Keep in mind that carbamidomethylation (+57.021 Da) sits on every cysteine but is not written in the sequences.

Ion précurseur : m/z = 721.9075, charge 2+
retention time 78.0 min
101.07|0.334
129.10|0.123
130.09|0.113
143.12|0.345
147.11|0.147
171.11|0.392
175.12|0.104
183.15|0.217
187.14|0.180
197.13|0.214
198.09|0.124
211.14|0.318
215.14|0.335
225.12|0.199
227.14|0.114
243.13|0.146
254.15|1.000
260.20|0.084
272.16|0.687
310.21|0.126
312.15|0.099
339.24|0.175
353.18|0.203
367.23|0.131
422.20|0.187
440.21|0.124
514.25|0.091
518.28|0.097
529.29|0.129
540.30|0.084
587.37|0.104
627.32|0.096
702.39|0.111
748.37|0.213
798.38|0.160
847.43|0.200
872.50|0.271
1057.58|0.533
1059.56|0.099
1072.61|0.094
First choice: ELQSLGLDVELVK (prob. 98%)
Mods: none; Chemical formula: C64H111N15O22; Calculated mass: 1441.8028 Da; Precursor mass error: -1.6 ppm; Bond coverage: 6 of 12; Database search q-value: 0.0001; Protein match: DNA-directed RNA polymerase subunit beta (rpoB, A0A0K2GAJ6); Protein positions: 1303-1315; Organism: Nitrospira moscoviensis; Observed mass: 1441.800 Da; Residues whose order the peaks leave open: E1-L2, S4-L5, G6-L7, V9-V12
Assignments: immonium Q at 101.07 | y1-H2O at 129.10 | y1-NH3 at 130.09 | y1 at 147.11 | a2 at 215.14 | b2-H2O at 225.12 | b2 at 243.13 | b3-H2O at 353.18 | b4-H2O at 440.21 | y5 at 587.37 | y6 at 702.39 | y8 at 872.50 | y10 at 1072.61
Probable second peptide in the scan: GLTLPLVTEEELK [z=2] - b2 at 171.11 | y2 at 260.20 | b3 at 272.16 | y4 at 518.28 | y7 at 847.43 | y9 at 1057.58

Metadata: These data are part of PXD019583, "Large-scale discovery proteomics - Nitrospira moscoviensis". Origin (species): Nitrospira moscoviensis. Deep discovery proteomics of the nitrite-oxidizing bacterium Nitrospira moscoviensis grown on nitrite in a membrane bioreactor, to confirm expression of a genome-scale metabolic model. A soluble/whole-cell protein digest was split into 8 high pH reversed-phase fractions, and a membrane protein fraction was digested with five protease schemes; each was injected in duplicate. Recorded for this sample: run type: fraction series; strain: M-1; genome: NZ_CP011801.1; material: cells; medium: NOB mineral salts medium with nitrite; setting: membrane bioreactor, steady state; extract: soluble protein fraction, high pH reversed-phase fractionated; fraction: high pH fraction 4. The peptides result from digestion with trypsin. The mass spectrometer used for acquisition was Q Exactive.